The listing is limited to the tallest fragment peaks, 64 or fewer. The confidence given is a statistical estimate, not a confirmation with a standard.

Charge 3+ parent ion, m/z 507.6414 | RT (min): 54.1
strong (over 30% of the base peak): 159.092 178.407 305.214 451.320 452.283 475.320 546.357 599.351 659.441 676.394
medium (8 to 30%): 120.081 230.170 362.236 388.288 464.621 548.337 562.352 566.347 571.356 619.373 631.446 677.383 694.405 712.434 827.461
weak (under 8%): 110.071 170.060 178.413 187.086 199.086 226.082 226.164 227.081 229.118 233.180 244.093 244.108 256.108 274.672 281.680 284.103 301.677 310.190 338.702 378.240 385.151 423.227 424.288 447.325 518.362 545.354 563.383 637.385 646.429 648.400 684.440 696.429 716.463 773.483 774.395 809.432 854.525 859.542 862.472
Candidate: none found
Measured neutral mass: 1519.902 Da

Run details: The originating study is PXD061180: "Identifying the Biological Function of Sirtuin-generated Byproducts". Source organism: Homo sapiens. Conditions of this sample: strain: HCT116; material: cell lysate; extract: soluble fraction after 48-58 °C heat gradient; multiplexed treatments: water control, O-acetyl-ADP-ribose, ADP-ribose, nicotinamide, NAD, AMP (1 mM each). Protein digestion was performed with trypsin. The instrument in this experiment was Orbitrap Fusion Lumos; ions were fragmented by HCD.